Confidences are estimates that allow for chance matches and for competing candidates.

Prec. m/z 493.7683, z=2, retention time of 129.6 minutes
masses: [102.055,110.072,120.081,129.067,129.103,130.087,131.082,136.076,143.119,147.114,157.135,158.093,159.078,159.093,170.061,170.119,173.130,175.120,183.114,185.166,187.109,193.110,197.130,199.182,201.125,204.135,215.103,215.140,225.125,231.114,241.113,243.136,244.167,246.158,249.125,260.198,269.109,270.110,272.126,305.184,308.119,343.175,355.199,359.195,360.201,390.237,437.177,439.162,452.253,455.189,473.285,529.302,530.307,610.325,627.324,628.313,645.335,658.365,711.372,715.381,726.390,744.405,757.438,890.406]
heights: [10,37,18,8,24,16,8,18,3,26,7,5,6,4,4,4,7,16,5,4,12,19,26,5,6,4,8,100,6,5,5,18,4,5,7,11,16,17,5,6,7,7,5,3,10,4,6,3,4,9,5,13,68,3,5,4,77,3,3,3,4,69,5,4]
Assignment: EIVDGLNAR (confident, 99%)
Theoretical neutral mass: 985.5193 Da
Precursor error: +2.8 ppm
Explained intensity: 51%
Order not shown by the fragments: E1-I2
Annotated peaks: 175.120 = y1, 246.158 = y2, 360.201 = y3, 473.285 = y4, 530.307 = y5, 645.335 = y6, 744.405 = y7, 243.136 = b2, 158.093 = y1-NH3, 343.175 = y3-NH3, 627.324 = y6-H2O, 628.313 = y6-NH3, 726.390 = y7-H2O, 225.125 = b2-H2O, 102.055 = a1, 215.140 = a2, 187.109 = VD-CO internal, 215.103 = VD internal, 272.126 = VDG internal
Likely interfering peptide: EFTGTFTGK (2+), giving 147.114 = y1, 204.135 = y2, 305.184 = y3, 452.253 = y4, 610.325 = y6, 711.372 = y7

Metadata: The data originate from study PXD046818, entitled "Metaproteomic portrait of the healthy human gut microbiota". Conditions of this sample: organism: human gut metagenome; material: feces; clinical group: healthy. The protease here was trypsin. The measurements used orbitrap as the mass spectrometer and HCD for fragmentation.